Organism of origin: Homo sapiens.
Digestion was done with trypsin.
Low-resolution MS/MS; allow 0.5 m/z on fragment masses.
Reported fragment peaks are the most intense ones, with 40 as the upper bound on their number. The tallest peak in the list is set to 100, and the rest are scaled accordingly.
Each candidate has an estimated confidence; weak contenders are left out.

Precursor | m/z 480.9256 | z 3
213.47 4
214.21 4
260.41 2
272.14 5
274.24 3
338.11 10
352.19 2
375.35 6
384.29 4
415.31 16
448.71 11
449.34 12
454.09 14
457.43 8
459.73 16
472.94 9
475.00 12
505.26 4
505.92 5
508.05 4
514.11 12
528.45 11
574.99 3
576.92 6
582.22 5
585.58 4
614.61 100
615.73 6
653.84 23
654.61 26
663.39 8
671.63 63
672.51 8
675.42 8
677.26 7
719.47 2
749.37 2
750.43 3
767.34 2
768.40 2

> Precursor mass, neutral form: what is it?
Using (m/z − 1.00728) × 3, the mass is 1439.755 Da.

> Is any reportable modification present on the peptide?
Yes, the peptide carries oxidation on M8 and methylation on E10.

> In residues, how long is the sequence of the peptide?
Peptide length = 12 residues.

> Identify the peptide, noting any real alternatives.
1. VNGRPLEM[+15.9949]IE[+14.0157]PR (confidence 0.90)

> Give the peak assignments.
272.14 [y2]; 415.31 [y3]; 528.45 [y4]; 675.42 [y5]; 459.73 [y7(2+)]; 508.05 [y8(2+)]; 614.61 [y10(2+)]; 671.63 [y11(2+)]; 214.21 [b2]; 457.43 [b8(2+)]; 514.11 [b9(2+)]; 475.00 [prec-H2O(3+)]

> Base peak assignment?
m/z 614.61: y10(2+), the last 10 residues (GRPLEMIEPR), charge 2+.

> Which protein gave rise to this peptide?
Small ribosomal subunit protein uS9 (RPS16, P62249), residues 34 to 45.

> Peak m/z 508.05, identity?
m/z 508.05 is identified as y8(2+), representing the last 8 residues (PLEMIEPR), charge 2+.